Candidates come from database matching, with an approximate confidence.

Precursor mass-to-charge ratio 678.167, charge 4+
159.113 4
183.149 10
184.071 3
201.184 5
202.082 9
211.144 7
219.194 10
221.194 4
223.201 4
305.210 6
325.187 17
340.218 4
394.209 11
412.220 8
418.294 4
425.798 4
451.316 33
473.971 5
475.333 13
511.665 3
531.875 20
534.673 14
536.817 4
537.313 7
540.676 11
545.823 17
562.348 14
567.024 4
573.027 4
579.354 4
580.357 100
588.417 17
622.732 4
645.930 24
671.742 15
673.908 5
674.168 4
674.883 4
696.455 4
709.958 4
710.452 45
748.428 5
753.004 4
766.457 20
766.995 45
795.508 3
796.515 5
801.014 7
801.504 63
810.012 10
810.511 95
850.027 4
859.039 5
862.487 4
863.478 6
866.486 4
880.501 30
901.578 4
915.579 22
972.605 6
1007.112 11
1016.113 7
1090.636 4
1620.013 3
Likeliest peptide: [iTRAQ8plex]-LK[iTRAQ8plex]VILDELSPINSVEK[iTRAQ8plex]
Estimated confidence: 99%
Modified residues: an iTRAQ 8-plex tag on the N-terminus, an iTRAQ 8-plex tag on K2 and an iTRAQ 8-plex tag on K16
Theoretical neutral mass: 2708.6456 Da
Explained intensity: 81%
Backbone bonds with an ion: 15 of 15
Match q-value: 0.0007
Source protein: NADH dehydrogenase subunit 9-ribosomal protein S14 fusion protein (nad9-rps14, A0A6G7IVZ7)
Location: 83-98
Taxon: Phaeodactylum tricornutum
Stretches of unproven order: none
Peak identities:
mz,ion
183.149,int PI-CO
184.071,int NS-H2O
202.082,int NS
211.144,int PI
305.210,tag ion
325.187,int PIN
340.218,y3++
412.220,int SPIN
418.294,b1
425.798,b2++
451.316,y1
475.333,b3++
531.875,b4++
536.817,y7-H2O++
537.313,y7-NH3++
545.823,y7++
562.348,y2-H2O
580.357,y2
588.417,b5++
645.930,b6++
673.908,parent-NH3++++
710.452,b7++
766.457,y4
766.995,b8++
801.504,b9-H2O++
810.511,b9++
850.027,b10-H2O++
859.039,b10++
862.487,y5-H2O
863.478,y5-NH3
880.501,y5
915.579,b11++
972.605,b12++
1007.112,b13-H2O++
1016.113,b13++
1090.636,y7
1620.013,b9

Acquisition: This sample is of Phaeodactylum tricornutum origin. Conditions of this sample: material: cells. The digestion used trypsin. Spectra from LTQ Orbitrap Velos.